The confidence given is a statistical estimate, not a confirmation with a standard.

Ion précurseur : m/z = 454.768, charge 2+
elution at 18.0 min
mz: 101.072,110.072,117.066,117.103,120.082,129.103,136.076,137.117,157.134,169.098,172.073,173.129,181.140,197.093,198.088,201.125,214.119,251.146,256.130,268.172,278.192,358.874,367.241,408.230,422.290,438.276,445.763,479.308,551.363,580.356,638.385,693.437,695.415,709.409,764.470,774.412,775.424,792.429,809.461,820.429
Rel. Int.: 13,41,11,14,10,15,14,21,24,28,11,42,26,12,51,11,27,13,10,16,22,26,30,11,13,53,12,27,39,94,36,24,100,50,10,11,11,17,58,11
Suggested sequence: VNGSLAVSR[Label:13C(6)] - 0.99
PTMs: a heavy SILAC label on R9
Matched intensity: 44%
Bonds covered: 7 of 8
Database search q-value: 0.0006
Stretches of unproven order: G3-S4
Assigned peaks: y1+ (181.14), y2+ (268.17), y3+ (367.24), y4+ (438.28), y5+ (551.36), y7+ (695.42), y8+ (809.46), b2+ (214.12), y2-NH3+ (251.15), y8-NH3+ (792.43), b2-NH3+ (197.09), precursor-H2O++ (445.76), internal NG (172.07), internal SL-CO (173.13), internal SL (201.13)

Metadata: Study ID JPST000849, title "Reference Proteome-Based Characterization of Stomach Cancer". Origin (species): Homo sapiens. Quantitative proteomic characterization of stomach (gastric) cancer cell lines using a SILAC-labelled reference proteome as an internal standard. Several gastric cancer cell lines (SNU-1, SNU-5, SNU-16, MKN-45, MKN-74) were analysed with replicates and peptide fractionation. Recorded for this sample: strain: SNU-16; material: cells; health: stomach cancer; fraction: fraction 6. Digest: trypsin. The mass spectrometer used was Q Exactive, with HCD as the fragmentation method.